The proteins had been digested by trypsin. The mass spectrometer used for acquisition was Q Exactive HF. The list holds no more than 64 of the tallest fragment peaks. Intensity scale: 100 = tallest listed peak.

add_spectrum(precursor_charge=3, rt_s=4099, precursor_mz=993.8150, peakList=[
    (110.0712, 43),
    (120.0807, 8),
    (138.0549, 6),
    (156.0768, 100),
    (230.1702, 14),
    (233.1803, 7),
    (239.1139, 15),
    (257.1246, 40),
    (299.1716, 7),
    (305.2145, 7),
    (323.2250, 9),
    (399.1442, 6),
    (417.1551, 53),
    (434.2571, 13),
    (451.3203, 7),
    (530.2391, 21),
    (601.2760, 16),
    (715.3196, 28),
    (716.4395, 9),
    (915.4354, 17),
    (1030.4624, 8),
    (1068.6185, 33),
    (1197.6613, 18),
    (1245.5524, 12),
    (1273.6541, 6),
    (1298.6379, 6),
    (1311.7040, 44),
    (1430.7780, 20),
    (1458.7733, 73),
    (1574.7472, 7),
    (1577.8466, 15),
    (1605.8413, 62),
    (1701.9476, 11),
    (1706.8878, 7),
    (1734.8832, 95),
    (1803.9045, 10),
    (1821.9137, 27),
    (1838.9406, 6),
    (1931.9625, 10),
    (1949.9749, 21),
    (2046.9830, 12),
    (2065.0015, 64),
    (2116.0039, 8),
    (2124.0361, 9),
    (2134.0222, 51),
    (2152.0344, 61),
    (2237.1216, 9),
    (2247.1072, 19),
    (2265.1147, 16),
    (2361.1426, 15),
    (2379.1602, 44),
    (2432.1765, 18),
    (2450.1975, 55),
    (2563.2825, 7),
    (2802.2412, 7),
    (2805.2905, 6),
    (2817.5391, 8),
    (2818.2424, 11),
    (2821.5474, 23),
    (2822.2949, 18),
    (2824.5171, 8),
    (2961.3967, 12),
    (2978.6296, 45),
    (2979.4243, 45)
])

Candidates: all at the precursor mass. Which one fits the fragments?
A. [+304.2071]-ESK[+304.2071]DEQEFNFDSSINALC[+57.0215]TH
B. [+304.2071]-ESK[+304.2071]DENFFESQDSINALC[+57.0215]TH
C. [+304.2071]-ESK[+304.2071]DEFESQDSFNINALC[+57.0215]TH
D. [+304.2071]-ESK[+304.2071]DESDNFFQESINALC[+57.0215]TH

Choice B, [+304.2071]-ESK[+304.2071]DENFFESQDSINALC[+57.0215]TH. For the b and y ions, the match counts are 16 for A, 24 for B, 15 for C and 16 for D.

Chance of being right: 99%
Fragment assignments: {"y1": 156.0768, "b9": 1734.8832, "b7": 1458.7733, "b12": 2065.0015, "b8": 1605.8413, "b13": 2152.0344, "b16": 2450.1975, "y3": 417.1551, "b13-H2O": 2134.0222, "parent": 2979.4243, "b6": 1311.7040, "b15": 2379.1602, "immonium H": 110.0712, "y2": 257.1246, "b4": 1068.6185, "y6": 715.3196, "b10": 1821.9137, "b11": 1949.9749, "y4": 530.2391, "a7": 1430.7780, "b14-H2O": 2247.1072, "b5": 1197.6613, "b16-H2O": 2432.1765, "y8": 915.4354, "b14": 2265.1147, "y5": 601.2760, "y2-H2O": 239.1139, "a8": 1577.8466, "b15-H2O": 2361.1426, "b1": 434.2571, "y11": 1245.5524, "b12-H2O": 2046.9830, "b11-H2O": 1931.9625, "b10-H2O": 1803.9045, "a13": 2124.0361, "a14": 2237.1216, "immonium F": 120.0807, "y9": 1030.4624, "b17": 2563.2825, "a9": 1706.8878, "whole tag": 305.2145, "internal-INA": 299.1716, "y3-H2O": 399.1442}